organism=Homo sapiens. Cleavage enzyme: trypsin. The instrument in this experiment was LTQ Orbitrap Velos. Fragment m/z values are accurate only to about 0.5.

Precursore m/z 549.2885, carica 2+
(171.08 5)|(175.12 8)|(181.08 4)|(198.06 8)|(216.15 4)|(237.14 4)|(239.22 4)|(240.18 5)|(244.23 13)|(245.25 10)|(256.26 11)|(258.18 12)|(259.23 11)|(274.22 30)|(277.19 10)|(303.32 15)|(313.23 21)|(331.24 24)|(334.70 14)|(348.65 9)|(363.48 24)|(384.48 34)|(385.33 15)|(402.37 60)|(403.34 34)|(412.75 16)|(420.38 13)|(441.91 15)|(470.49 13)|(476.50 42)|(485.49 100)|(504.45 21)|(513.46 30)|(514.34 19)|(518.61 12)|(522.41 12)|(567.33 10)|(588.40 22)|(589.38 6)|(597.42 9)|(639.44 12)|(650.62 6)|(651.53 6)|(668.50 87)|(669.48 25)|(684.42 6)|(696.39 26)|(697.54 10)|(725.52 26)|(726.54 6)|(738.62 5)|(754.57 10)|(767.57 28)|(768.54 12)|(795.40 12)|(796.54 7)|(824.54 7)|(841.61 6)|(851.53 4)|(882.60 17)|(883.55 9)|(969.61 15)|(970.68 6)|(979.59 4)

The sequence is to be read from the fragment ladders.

The precursor at m/z 549.2885, charge 2+, has a neutral mass of 1096.562 Da.

y-ion series, C-terminus onward, starting at 19.018 (water plus a proton):
y2 303.32: +284.30 = possibly F + H, or H + M(+15.99), or K/Q + R
y3 402.37: +99.05 = V
y5 668.50: +266.13 = possibly E + H
y6 767.57: +99.07 = V
y7 882.60: +115.03 = D
y8 969.61: +87.01 = S
Delta (MH+ - last y): 127.96 = A with the terminal +57.02

b ladder, starting at 1.007 for a proton, read from the N-terminus:
b2 216.15: +215.14 = possibly K/Q + S, or N + T
b3 331.24: +115.09 = D
b5 567.33: +236.09 = possibly H + V
b6 696.39: +129.06 = E
b7 795.40: +99.01 = V
What remains between the final b ion and the whole peptide (MH+, less water)? 284.16 = possibly F + H, or H + M(+15.99), or K/Q + R

Given the precursor mass, the b ion at 567.33 and the y ion at 668.50 break bonds that are 137.25 apart: H

What the steps support is [Carbamidomethyl]-ASDVHEV(284.30 Da); they leave the rest open.

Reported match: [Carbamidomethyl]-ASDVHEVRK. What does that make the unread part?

Gap 284.30 -> RK (284.196)
The whole peptide comes to 1096.563 Da, against 1096.562 measured.

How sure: 90%
Fragment annotation:
* 303.32 = y2
* 402.37 = y3
* 668.50 = y5
* 334.70 = y5 2+
* 767.57 = y6
* 384.48 = y6 2+
* 882.60 = y7
* 441.91 = y7 2+
* 969.61 = y8
* 485.49 = y8 2+
* 216.15 = b2
* 331.24 = b3
* 567.33 = b5
* 696.39 = b6
* 795.40 = b7
* 650.62 = y5-H2O
* 651.53 = y5-NH3
* 198.06 = b2-H2O
* 313.23 = b3-H2O
* 476.50 = b8 2+ or y8-H2O 2+
* 669.48 = y5 isotope
* 697.54 = b6 isotope
* 768.54 = y6 isotope
* 796.54 = b7 isotope
* 883.55 = y7 isotope
* 970.68 = y8 isotope